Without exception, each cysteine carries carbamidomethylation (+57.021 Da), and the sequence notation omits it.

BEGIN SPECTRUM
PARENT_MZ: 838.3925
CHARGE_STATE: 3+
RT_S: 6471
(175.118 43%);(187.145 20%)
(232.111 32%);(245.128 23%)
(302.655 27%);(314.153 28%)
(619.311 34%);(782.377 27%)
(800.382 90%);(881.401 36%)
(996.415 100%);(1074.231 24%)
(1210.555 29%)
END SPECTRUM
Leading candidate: RQDEIGTPFCVTIDFDSLEDR, 90%
Molecular formula: C107H165N29O39S; Monoisotopic mass: 2512.1540 Da; Precursor mass error: +0.7 ppm; Matched intensity: 74%; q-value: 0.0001; Observed mass: 2512.156 Da; Order not fixed by the main ion series: R1-T7, P8-V11, T12-I13, F15-D16, S17-D20
What each peak is: y1 at 175.118, int(PF) at 245.128, y5 at 619.311, b7-18 at 782.377, b7 at 800.382, y7 at 881.401, y8 at 996.415, y10 at 1210.555

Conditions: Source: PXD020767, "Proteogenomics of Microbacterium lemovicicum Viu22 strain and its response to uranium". The biological source of the sample is Microbacterium sp. LEw-1055. Shotgun proteomics of the bacterium Microbacterium lemovicicum Viu22 exposed to 10 µM uranyl nitrate versus an untreated control, sampled at 30 min, 4 h and 24 h. Proteins were identified against a database derived from the strain's complete genome. The sample: strain: Viu22. Digestion enzyme: trypsin. Mass spectrometer used: Q Exactive HF.